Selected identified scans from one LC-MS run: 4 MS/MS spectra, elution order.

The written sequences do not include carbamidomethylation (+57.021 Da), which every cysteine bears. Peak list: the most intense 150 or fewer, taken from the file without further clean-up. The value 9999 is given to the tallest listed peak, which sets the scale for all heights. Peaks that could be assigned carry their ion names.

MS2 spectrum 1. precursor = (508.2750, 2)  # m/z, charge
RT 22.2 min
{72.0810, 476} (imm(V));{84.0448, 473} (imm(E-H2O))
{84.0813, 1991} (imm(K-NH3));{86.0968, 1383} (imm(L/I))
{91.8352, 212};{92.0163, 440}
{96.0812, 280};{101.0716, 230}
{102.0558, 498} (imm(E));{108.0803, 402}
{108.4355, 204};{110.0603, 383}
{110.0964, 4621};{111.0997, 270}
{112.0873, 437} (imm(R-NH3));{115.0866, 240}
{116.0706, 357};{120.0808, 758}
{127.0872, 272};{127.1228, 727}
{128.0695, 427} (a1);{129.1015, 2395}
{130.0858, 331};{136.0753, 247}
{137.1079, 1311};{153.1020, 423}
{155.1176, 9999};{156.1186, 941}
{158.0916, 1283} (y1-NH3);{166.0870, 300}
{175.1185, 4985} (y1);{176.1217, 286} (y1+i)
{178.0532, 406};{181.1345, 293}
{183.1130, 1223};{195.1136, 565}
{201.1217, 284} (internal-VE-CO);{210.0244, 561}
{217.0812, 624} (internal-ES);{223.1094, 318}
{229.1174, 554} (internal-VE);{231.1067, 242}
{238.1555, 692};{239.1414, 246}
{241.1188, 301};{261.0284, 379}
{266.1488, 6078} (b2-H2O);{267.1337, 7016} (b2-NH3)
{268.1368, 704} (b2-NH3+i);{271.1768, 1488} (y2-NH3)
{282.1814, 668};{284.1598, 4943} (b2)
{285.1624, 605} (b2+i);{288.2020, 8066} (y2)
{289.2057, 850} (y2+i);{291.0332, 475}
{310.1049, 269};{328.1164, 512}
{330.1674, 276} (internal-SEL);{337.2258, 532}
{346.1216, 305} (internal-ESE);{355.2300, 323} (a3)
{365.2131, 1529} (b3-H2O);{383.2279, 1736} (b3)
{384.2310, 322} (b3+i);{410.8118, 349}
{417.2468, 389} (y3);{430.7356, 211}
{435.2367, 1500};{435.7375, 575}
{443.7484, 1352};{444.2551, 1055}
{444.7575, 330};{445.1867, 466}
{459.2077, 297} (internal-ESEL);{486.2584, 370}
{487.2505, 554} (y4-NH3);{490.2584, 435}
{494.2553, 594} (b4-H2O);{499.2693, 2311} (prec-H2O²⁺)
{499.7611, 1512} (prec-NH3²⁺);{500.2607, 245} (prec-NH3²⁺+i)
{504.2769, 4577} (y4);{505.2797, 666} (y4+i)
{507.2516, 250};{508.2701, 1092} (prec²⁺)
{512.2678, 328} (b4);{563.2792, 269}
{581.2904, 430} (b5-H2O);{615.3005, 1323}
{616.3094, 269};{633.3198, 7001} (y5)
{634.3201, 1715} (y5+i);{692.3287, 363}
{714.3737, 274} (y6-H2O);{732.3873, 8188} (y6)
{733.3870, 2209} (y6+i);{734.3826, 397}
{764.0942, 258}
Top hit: [Delta:H(2)C(2)]-EKVESELR
ID confidence: probable, 85%
Could also be: something else (unlikely, 15%)

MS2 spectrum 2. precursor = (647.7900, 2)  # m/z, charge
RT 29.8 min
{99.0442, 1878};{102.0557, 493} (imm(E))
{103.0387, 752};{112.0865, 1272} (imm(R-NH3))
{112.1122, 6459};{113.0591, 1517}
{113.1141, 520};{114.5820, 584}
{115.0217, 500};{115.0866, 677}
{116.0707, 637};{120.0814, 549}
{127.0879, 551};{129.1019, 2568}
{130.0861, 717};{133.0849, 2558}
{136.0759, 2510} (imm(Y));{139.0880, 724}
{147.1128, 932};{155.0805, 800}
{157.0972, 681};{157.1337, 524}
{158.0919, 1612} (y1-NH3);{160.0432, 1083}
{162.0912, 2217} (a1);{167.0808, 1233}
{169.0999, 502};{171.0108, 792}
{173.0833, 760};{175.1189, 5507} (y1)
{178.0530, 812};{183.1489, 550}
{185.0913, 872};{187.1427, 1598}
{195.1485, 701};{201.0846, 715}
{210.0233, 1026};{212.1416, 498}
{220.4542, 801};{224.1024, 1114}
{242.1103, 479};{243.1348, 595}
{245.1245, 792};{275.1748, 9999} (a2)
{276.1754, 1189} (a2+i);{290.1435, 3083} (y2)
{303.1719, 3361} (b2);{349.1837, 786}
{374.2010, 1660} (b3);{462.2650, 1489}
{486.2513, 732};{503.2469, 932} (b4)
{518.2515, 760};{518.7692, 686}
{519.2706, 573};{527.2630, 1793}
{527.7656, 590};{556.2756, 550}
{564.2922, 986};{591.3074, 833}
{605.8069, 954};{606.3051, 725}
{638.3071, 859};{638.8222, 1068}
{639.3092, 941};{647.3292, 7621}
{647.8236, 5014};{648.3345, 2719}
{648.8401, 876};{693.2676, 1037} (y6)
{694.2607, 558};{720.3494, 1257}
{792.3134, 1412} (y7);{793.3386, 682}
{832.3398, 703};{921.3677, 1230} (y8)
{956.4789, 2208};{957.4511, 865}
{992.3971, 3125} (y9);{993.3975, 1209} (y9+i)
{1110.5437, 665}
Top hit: [Delta:H(2)C(2)]-YLAEVACGDDR
ID confidence: probable, 85%
Could also be: something else (unlikely, 15%)

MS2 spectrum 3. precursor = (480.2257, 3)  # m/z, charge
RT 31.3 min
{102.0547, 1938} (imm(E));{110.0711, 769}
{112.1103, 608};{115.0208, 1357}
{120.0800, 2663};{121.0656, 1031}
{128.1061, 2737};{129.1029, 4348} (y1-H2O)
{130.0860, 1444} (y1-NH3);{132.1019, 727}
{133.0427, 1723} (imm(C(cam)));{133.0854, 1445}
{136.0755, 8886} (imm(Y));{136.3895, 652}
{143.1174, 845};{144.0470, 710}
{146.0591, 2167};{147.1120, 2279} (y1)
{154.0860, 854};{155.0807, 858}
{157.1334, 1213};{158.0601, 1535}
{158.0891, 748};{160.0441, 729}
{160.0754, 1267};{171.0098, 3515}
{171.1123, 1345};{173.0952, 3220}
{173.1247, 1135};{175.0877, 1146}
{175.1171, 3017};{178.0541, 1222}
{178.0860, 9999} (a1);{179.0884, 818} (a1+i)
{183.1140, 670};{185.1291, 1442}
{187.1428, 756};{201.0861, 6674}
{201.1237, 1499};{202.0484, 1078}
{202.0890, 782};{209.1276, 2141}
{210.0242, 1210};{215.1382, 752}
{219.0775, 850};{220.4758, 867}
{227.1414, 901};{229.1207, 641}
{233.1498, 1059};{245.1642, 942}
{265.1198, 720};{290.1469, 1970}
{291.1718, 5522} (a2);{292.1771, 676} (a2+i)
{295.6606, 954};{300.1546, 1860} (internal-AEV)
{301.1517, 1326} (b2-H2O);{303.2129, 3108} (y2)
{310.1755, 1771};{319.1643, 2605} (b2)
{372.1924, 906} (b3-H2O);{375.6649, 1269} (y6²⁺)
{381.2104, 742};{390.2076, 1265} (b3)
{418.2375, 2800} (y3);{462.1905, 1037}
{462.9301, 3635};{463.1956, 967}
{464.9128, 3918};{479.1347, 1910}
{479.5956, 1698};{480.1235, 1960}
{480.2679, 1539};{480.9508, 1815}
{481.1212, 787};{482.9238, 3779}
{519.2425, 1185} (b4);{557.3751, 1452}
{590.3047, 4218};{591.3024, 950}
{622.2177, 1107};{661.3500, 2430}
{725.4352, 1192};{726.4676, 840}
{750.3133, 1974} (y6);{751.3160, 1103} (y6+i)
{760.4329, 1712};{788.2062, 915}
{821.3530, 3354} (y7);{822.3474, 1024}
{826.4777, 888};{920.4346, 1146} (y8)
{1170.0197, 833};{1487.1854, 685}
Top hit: [Acetyl]-YLAEVACGDDRK
ID confidence: probable, 85%
Could also be: something else (unlikely, 15%)

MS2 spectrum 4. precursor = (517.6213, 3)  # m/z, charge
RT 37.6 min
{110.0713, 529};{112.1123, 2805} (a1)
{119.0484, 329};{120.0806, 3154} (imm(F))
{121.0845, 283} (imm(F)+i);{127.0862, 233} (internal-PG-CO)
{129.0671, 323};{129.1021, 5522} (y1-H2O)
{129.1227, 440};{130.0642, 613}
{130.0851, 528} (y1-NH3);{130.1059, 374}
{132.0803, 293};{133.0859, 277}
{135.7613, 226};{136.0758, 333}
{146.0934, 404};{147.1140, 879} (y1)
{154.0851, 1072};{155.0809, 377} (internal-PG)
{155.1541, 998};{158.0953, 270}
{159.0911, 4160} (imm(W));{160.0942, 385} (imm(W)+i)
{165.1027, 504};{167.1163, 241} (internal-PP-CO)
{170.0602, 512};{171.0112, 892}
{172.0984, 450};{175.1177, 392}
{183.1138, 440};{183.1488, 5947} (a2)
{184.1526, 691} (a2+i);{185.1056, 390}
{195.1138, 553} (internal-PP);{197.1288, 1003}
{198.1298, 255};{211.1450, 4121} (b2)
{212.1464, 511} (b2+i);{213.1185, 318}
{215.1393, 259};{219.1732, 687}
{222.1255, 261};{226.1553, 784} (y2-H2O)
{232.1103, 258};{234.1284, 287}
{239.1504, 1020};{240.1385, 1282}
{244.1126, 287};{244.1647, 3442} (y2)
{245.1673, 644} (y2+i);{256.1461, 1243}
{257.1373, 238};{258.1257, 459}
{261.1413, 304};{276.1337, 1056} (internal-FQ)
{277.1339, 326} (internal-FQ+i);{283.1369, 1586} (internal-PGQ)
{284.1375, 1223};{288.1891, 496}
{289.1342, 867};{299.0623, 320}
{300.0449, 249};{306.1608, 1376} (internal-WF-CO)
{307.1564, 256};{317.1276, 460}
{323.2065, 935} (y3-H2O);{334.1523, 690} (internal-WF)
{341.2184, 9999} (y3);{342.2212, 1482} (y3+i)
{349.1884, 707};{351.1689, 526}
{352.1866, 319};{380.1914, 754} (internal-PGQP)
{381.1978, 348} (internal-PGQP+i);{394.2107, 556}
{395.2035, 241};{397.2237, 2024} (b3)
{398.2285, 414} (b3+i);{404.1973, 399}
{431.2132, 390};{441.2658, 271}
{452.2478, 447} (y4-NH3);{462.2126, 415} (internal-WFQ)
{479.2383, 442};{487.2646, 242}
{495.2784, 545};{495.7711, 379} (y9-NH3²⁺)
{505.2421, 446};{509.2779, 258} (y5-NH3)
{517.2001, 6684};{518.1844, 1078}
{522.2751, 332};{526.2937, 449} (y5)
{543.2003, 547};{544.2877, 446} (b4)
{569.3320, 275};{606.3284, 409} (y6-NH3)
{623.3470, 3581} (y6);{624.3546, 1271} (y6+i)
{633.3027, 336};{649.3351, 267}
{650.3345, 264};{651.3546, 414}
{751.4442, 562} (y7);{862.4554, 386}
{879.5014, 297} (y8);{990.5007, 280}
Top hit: [Delta:H(2)C(2)]-LAWFQQKPGQPPK
ID confidence: probable, 90%

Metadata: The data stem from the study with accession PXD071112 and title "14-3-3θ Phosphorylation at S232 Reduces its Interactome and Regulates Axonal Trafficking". Organism(s): Mus musculus. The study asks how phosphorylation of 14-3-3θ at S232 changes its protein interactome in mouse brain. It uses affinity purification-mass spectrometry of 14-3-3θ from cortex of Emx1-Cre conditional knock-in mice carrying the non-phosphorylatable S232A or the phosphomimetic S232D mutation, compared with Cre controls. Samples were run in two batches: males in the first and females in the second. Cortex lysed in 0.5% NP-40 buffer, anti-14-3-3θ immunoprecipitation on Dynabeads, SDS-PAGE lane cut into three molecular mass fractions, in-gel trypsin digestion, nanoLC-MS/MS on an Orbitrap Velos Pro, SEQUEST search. The sample: material: cerebral cortex; genotype: Cre control; sex: male; time: 3 months of age; extract: anti-14-3-3θ immunoprecipitation. Enzymatic digestion was performed using trypsin. MS/MS on LTQ Orbitrap Velos, fragmentation by HCD.